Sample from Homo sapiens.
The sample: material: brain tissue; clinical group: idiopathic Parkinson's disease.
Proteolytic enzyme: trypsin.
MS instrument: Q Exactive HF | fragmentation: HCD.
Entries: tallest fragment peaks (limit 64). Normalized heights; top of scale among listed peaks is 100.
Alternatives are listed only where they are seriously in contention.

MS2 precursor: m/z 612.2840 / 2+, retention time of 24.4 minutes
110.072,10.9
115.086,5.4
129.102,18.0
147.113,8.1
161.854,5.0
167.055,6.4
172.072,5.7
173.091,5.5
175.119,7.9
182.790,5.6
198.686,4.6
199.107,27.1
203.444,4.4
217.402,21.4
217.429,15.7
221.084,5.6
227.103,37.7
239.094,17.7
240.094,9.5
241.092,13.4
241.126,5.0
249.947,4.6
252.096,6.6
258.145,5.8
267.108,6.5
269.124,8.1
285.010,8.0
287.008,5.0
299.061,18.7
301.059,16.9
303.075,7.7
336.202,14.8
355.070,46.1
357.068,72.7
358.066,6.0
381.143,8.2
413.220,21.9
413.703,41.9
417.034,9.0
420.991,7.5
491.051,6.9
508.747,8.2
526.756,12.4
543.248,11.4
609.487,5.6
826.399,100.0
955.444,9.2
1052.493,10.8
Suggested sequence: GNPEPSVHC[+57.0215]AR
Assignment confidence: secure
Theoretical neutral mass: 1222.5513 Da
Backbone bonds with an ion: 5 of 10
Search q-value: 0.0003
Source protein: Intercellular adhesion molecule 5 (ICAM5, Q9UMF0)
Residues: 435-445
Taxon: Homo sapiens
Order not fixed by the main ion series: G1-N2, P5-V7, H8-A10
What each peak is:
110.072 → imm. H
172.072 → b2
175.119 → y1
241.126 → a3
252.096 → b3-NH3
269.124 → b3
381.143 → b4-NH3
413.703 → y7^2
526.756 → y9^2
543.248 → y4
826.399 → y7
955.444 → y8
1052.493 → y9